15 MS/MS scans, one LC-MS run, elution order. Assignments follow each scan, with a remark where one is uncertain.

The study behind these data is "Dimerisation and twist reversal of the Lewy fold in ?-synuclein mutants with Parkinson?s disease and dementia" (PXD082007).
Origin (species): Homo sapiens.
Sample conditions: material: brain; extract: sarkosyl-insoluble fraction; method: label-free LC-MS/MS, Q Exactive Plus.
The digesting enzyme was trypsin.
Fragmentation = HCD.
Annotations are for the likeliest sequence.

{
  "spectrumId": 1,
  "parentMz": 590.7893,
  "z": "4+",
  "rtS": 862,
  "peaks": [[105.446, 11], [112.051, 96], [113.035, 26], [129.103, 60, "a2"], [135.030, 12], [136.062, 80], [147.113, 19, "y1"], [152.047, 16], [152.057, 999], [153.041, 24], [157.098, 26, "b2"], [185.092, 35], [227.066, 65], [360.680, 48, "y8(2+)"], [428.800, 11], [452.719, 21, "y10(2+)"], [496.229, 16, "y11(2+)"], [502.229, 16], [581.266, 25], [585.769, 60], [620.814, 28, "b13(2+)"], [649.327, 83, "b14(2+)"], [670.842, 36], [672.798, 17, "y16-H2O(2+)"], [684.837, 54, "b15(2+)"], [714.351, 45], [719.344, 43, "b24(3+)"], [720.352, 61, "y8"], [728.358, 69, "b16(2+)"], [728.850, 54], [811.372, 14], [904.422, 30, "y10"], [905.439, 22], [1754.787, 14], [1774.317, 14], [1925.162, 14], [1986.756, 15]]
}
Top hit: GVRAQQRGGSGGEGASPSPSSSSAGK with an M+1 precursor
Conf.: probable
Explained intensity: 25%
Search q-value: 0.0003
Protein match: Microtubule cross-linking factor 3 (MTCL3, Q5TF21)
Residues the ladder does not order: G1-V2, R3-E13, P17-S18, P19-A24

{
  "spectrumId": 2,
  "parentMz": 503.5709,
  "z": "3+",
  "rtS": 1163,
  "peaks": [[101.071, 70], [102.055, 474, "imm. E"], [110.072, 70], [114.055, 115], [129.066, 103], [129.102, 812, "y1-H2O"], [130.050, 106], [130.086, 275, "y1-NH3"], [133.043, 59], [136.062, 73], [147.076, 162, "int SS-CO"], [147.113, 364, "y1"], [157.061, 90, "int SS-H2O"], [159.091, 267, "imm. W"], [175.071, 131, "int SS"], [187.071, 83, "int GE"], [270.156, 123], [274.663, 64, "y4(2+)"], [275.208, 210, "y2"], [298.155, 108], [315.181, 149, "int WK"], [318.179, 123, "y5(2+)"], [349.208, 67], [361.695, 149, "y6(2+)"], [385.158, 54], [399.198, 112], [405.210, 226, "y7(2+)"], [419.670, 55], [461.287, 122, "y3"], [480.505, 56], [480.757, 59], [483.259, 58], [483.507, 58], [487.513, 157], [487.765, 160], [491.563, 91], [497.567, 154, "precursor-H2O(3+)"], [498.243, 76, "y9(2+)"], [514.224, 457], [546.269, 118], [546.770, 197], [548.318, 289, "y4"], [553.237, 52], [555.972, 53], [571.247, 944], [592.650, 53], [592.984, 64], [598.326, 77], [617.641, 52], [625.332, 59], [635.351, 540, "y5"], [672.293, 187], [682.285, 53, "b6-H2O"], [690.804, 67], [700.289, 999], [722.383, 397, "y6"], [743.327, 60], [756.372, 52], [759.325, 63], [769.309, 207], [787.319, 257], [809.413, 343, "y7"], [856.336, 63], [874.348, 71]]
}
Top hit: [Carbamyl]-ARENGESSSSWKK
Conf.: probable
Explained intensity: 48%
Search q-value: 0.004
Protein match: Calcium/calmodulin-dependent protein kinase type 1D (CAMK1D, Q8IU85)
Residues the ladder does not order: A1-N4, G5-E6

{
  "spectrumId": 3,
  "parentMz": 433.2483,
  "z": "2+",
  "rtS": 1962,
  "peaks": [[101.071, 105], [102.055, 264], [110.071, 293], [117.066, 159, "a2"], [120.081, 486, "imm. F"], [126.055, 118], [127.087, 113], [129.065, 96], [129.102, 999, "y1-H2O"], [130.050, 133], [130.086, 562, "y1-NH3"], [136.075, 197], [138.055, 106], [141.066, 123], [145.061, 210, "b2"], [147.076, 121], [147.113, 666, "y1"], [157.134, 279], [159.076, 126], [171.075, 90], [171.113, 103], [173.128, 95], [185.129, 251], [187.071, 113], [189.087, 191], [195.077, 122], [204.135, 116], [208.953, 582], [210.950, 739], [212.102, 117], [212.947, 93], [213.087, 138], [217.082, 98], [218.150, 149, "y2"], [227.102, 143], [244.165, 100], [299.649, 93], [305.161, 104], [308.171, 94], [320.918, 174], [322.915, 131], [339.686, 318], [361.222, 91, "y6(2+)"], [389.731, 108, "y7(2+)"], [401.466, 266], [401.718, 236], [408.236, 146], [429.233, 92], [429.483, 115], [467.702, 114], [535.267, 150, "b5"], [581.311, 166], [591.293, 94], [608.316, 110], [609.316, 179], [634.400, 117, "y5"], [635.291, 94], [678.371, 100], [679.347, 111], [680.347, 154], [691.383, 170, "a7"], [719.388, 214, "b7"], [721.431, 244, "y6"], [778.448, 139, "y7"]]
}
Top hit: SGSFRLAK
Conf.: confident
Explained intensity: 36%
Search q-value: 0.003
Protein match: Histone H1.0 (H1-0, P07305)
Residues the ladder does not order: F4-R5

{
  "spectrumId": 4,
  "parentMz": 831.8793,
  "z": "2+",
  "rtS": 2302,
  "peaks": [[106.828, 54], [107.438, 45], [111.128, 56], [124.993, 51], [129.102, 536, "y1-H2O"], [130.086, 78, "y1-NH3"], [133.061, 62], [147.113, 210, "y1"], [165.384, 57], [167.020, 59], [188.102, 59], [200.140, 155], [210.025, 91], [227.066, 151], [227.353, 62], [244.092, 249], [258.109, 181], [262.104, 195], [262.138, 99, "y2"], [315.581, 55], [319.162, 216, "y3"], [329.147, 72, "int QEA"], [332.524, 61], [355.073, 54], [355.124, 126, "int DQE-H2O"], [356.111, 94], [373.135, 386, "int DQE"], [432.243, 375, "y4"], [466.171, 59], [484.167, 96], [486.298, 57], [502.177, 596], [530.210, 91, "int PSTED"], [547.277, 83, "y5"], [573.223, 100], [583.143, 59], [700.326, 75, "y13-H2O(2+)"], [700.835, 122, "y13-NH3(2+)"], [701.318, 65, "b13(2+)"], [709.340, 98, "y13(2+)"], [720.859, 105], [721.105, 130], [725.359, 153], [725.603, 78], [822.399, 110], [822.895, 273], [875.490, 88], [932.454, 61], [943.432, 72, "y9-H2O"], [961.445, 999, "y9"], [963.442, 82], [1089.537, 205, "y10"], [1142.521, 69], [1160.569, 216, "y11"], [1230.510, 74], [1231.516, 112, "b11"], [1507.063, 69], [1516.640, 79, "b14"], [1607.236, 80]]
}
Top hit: [Carbamyl]-SDQEAKPSTEDLGDK
Conf.: likely

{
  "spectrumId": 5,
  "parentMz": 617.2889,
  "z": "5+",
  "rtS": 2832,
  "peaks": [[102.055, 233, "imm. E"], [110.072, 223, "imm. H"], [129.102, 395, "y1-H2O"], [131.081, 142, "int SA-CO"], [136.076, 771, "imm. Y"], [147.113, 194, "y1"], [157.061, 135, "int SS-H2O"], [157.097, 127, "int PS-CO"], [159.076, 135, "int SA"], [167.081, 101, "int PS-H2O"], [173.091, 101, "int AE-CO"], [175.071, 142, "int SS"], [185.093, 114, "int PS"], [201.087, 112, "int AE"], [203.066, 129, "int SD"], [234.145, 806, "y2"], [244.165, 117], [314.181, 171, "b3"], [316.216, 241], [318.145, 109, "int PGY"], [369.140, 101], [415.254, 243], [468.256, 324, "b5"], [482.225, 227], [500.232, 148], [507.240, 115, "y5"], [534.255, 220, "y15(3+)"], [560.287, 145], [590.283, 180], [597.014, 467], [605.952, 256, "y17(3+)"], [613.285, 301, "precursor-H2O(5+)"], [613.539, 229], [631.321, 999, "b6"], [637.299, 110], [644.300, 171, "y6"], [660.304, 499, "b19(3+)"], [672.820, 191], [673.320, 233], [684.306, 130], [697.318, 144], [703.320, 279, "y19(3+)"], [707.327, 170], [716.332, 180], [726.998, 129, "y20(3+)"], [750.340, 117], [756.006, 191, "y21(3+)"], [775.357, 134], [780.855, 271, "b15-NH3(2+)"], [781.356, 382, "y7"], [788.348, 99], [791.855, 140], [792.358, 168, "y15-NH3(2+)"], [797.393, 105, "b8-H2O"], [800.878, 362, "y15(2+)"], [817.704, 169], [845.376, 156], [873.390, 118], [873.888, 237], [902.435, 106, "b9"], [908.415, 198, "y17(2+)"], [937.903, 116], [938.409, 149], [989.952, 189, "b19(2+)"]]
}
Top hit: KGQPGYPSSAEYSQPSRASSAYHHASDSK with an M+2 precursor
Conf.: confident
Explained intensity: 67%
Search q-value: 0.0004
Protein match: Protein bassoon (BSN, Q9UPA5)
Residues the ladder does not order: K1-Q3, P4-G5, P7-S8, E11-Y12, S13-Q14, P15-S19, S20-Y22, A25-D27

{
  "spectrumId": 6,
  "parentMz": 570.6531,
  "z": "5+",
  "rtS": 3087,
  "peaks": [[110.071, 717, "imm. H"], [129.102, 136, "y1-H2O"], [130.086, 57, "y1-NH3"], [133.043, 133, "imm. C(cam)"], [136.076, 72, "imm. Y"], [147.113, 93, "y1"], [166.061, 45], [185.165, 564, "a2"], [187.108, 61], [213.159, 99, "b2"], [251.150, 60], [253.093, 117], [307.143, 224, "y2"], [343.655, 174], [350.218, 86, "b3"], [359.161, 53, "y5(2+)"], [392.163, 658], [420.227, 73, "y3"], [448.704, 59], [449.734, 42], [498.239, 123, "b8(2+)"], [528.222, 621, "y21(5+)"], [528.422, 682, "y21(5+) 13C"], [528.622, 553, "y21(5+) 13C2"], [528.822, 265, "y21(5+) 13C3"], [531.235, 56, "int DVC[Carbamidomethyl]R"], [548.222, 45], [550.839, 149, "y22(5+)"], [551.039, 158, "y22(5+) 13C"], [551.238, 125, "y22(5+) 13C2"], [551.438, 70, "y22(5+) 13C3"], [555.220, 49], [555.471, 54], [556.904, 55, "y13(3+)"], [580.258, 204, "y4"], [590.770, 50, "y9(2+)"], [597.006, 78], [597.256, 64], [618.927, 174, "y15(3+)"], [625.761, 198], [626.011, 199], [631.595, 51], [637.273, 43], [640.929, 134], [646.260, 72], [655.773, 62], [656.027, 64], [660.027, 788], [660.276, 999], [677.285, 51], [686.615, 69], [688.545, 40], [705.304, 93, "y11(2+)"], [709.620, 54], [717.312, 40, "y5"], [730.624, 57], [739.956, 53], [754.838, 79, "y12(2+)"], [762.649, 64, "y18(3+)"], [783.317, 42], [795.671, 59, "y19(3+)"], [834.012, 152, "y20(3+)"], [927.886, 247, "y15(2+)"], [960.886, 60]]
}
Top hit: VIHDVC[Carbamidomethyl]RN[Deamidated]GEC[Carbamidomethyl]VNDRGSYHC[Carbamidomethyl]IC[Carbamidomethyl]K
Conf.: probable
Explained intensity: 58%
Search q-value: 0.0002
Protein match: Fibrillin-1 (FBN1, P35555)
Residues the ladder does not order: C6-N8, G9-E10, N13-D14, R15-Y18

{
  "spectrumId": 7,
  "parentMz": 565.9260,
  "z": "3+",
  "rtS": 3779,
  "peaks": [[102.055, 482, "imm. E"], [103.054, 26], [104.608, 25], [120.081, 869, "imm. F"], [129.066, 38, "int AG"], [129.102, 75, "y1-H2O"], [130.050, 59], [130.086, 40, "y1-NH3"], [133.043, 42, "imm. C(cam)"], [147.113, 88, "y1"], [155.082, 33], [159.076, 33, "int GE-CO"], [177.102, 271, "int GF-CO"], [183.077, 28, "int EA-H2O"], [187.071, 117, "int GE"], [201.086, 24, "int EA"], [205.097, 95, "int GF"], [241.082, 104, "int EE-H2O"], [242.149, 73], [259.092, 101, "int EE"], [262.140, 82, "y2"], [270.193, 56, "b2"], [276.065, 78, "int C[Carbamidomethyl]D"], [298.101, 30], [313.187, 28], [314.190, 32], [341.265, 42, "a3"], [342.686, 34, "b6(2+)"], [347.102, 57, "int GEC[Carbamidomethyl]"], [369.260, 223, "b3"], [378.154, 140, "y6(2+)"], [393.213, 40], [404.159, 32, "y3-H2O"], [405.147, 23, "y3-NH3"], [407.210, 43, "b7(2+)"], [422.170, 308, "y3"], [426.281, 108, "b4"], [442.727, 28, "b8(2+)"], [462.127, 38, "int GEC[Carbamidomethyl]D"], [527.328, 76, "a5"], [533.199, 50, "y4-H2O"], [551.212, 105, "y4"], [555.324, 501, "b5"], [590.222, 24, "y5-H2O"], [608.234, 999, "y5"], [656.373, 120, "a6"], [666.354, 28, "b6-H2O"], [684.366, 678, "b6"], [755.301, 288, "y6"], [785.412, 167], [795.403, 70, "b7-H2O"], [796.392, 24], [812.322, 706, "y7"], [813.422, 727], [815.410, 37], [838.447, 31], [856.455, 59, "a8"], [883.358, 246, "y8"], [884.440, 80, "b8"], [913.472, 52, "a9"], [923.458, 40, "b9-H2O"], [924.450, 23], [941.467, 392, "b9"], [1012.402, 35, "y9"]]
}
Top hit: RLVGEEEAGFGEC[Carbamidomethyl]DK
Conf.: confident
Explained intensity: 86%
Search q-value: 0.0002
Protein match: Endonuclease domain-containing 1 protein (ENDOD1, O94919)
Residues the ladder does not order: R1-L2

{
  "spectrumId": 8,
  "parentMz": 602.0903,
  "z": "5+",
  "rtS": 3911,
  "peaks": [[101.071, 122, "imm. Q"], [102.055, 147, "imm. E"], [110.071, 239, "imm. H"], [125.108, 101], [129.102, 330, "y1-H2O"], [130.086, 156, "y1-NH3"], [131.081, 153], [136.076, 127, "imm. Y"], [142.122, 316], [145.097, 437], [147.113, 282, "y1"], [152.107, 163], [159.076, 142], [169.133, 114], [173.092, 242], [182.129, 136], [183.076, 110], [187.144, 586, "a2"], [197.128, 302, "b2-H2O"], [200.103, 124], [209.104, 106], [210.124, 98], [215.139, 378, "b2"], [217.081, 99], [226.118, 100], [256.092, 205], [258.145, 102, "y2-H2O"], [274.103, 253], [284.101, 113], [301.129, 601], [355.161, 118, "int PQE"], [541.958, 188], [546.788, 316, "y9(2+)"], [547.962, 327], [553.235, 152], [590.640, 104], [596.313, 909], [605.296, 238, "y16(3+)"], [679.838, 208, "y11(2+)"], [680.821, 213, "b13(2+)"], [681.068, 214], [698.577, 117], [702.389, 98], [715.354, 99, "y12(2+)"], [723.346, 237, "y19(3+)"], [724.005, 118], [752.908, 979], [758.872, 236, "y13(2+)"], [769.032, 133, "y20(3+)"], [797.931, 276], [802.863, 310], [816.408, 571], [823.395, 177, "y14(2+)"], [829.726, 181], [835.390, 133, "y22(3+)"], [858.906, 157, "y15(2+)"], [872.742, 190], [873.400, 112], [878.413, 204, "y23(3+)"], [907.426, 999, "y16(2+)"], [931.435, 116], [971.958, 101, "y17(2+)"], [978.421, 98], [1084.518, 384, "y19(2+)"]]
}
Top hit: LTASEQAHPQEPAESAHEPRLSAEYEK with an M+1 precursor
Conf.: confident
Explained intensity: 44%
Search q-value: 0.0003
Protein match: A-kinase anchor protein 12 (AKAP12, Q02952)
Residues the ladder does not order: L1-T2, A3-S4, Q6-A7, P9-Q10, H17-E18, P19-E26

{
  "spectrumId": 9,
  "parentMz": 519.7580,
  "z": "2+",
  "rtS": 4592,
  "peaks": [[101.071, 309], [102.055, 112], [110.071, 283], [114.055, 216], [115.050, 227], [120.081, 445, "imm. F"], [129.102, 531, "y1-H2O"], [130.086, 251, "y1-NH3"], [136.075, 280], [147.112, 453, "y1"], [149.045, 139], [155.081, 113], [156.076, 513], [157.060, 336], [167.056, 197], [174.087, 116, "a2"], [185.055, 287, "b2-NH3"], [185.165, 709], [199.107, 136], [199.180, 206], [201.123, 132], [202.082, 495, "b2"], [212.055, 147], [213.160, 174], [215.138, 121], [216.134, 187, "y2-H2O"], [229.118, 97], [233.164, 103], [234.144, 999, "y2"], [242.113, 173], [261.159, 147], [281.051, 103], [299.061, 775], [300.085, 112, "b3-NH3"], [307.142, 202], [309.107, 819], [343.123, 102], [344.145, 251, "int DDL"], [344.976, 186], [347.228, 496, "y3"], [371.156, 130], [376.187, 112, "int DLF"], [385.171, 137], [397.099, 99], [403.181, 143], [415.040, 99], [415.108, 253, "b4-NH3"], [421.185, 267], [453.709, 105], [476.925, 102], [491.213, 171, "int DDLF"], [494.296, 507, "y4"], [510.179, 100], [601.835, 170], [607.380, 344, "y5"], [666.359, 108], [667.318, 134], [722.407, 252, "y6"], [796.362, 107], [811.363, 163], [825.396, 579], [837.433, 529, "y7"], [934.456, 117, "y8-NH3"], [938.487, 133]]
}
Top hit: SNDDLFISK
Conf.: confident
Explained intensity: 42%
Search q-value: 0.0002
Protein match: Reticulon-4 (RTN4, Q9NQC3)
Residues the ladder does not order: S1-N2

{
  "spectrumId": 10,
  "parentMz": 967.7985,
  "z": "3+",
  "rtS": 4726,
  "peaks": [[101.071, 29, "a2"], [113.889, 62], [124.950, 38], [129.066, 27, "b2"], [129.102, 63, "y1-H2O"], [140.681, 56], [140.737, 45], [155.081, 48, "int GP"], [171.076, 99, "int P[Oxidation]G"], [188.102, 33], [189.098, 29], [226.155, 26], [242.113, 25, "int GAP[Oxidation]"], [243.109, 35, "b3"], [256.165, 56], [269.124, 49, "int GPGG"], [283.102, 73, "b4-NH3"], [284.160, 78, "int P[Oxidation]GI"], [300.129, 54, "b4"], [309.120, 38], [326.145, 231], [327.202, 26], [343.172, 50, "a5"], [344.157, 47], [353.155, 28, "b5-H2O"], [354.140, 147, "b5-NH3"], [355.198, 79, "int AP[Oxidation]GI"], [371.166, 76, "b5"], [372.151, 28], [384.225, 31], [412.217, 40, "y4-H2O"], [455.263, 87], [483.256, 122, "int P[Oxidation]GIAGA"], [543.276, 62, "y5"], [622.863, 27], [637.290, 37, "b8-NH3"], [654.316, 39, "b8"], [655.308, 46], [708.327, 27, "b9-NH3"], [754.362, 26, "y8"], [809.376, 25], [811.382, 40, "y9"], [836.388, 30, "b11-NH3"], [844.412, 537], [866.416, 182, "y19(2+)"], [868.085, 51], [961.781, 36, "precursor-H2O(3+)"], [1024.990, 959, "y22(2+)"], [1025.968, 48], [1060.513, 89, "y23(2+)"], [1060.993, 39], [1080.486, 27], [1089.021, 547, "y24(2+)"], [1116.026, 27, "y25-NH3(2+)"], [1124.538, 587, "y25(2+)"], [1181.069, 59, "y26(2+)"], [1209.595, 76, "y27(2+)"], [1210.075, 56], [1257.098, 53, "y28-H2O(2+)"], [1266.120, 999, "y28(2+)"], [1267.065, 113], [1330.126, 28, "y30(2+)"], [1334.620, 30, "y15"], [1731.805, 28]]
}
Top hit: GANGAP[Oxidation]GIAGAP[Oxidation]GFP[Oxidation]GARGPSGPQGPGGP[Oxidation]P[Oxidation]GP[Oxidation]K
Conf.: unlikely
Lower-ranked matches: GANGAP[Oxidation]GIAGAP[Oxidation]GFP[Oxidation]GARGPSGPQGP[Oxidation]GGP[Oxidation]P[Oxidation]GPK, unlikely; GANGAP[Oxidation]GIAGAP[Oxidation]GFP[Oxidation]GARGPSGPQGP[Oxidation]GGPP[Oxidation]GP[Oxidation]K, unlikely
The peaks do not settle the modification site.

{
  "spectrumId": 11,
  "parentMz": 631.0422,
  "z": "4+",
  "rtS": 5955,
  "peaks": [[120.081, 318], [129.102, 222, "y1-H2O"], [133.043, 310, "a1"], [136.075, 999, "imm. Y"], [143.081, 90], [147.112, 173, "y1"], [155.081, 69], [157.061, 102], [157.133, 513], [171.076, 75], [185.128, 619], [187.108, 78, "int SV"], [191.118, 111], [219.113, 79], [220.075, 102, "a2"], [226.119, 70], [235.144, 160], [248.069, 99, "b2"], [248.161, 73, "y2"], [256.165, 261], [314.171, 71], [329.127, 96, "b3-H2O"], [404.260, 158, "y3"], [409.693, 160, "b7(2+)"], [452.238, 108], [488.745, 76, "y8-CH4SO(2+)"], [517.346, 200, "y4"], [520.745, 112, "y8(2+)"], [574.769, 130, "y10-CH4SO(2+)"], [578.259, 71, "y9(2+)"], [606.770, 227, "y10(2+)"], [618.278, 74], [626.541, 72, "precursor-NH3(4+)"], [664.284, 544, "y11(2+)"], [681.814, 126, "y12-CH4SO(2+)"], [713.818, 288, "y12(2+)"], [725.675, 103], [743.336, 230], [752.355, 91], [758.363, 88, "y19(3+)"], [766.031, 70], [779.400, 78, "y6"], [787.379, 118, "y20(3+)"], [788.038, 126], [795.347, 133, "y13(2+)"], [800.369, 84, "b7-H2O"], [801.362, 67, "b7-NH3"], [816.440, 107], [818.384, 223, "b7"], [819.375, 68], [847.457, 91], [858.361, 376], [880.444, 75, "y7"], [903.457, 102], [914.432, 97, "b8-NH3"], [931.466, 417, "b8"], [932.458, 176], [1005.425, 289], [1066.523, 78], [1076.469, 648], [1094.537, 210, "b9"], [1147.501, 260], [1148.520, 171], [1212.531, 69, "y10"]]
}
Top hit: C[Carbamidomethyl]SVIRDSLYVDGDC[Carbamidomethyl]TM[Oxidation]DIRTK with an M+1 precursor
Conf.: confident
Explained intensity: 51%
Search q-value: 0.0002
Protein match: Profilin-2 (PFN2, P35080)
Residues the ladder does not order: V3-S7, M16-D17

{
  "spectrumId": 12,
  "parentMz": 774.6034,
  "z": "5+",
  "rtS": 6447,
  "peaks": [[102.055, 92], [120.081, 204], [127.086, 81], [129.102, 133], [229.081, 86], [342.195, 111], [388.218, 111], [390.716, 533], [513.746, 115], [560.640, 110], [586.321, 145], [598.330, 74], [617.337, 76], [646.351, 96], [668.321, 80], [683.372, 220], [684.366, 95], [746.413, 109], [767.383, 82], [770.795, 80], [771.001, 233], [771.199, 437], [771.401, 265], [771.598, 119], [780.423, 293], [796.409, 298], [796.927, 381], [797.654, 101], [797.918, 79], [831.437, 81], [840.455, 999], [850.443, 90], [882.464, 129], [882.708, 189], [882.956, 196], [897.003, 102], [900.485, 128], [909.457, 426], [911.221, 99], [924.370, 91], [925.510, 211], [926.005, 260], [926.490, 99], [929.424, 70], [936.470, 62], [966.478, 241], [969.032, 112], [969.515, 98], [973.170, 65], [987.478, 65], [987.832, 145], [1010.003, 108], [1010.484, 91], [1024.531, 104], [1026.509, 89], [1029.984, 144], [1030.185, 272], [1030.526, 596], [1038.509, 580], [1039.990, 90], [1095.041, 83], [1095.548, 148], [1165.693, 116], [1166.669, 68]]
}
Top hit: none found

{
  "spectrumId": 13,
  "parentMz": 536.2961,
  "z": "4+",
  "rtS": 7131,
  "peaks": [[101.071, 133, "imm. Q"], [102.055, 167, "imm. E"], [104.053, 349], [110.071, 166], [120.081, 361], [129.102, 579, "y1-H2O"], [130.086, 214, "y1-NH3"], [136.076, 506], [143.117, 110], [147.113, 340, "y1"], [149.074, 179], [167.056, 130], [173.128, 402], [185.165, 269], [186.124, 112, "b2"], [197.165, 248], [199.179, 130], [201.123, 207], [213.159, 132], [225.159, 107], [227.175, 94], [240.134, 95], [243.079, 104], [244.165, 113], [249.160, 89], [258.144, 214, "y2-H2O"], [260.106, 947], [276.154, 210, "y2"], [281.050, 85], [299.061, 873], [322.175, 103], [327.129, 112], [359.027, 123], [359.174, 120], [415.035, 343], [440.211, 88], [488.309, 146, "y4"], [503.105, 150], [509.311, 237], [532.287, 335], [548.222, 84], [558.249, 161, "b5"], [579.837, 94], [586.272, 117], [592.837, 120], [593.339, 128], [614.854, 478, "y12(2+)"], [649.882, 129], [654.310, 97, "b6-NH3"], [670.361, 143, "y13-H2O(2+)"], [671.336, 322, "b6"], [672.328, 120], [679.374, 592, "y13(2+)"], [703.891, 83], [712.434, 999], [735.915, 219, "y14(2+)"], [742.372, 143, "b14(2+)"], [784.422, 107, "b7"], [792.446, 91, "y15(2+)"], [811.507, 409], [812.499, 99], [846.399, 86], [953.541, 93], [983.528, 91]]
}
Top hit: GKDQELLEAARTGNVALVEK with an M+1 precursor
Conf.: probable
Explained intensity: 31%
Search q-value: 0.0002
Protein match: Ankyrin repeat and sterile alpha motif domain-containing protein 1B (ANKS1B, Q7Z6G8)
Residues the ladder does not order: G1-K2, D3-E5, A9-N14, V15-A16, L17-V18

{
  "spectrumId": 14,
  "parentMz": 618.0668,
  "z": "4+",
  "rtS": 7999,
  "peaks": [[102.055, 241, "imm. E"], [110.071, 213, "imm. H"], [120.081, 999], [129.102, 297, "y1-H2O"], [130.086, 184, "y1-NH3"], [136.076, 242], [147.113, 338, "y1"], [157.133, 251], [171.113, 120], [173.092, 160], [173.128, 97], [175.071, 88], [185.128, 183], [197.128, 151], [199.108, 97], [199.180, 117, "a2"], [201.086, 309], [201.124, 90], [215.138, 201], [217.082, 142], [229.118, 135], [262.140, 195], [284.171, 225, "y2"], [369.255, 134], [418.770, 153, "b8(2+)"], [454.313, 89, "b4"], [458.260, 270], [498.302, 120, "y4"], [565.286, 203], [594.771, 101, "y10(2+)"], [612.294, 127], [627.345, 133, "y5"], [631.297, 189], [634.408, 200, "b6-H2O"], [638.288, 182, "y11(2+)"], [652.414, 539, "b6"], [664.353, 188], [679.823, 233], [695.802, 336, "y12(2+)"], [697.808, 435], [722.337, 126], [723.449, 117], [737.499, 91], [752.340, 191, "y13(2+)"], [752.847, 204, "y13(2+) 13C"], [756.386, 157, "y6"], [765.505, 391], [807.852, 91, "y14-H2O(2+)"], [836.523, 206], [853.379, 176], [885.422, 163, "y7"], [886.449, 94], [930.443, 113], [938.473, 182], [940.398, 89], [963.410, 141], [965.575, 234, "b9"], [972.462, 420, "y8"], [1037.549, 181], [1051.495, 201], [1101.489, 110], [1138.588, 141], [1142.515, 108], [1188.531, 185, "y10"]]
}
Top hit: LLRAPTLAELDSSESEEETLHK with an M+1 precursor
Conf.: confident
Explained intensity: 40%
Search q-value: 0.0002
Protein match: Protein spire homolog 1 (SPIRE1, Q08AE8)
Residues the ladder does not order: L1-A4, P5-T6, L7-A8, S13-E14, T19-L20

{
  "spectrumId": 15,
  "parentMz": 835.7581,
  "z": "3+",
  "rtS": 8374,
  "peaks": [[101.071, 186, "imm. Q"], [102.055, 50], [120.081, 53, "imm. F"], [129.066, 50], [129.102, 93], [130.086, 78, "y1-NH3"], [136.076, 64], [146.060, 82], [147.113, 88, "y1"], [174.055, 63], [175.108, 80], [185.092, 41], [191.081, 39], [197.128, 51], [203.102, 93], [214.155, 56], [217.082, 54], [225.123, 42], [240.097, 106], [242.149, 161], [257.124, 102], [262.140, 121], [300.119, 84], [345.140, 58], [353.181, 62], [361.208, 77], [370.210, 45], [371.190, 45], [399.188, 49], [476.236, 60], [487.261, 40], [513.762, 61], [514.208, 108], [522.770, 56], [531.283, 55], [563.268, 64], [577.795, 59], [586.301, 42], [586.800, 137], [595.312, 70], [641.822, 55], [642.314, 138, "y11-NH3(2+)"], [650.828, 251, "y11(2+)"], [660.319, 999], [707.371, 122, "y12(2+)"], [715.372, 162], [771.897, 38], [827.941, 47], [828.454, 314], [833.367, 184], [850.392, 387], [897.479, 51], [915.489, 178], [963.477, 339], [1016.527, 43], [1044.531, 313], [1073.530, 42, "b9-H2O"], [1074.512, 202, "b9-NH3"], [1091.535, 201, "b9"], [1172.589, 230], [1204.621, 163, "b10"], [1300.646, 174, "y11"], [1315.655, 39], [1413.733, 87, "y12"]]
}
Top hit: ILN[Deamidated]LC[Carbamidomethyl]NQSFIPAFFQAHM[Oxidation]AHK with an M+1 precursor
Conf.: unlikely
Lower-ranked matches: ILNLC[Carbamidomethyl]N[Deamidated]QSFIPAFFQAHM[Oxidation]AHK with an M+1 precursor, unlikely; ILNLC[Carbamidomethyl]NQ[Deamidated]SFIPAFFQAHM[Oxidation]AHK with an M+1 precursor, unlikely; ILNLC[Carbamidomethyl]NQSFIPAFFQAHM[Oxidation]AHK with an M+2 precursor, unlikely
The 1 Da shift has two readings: isotope or deamidation.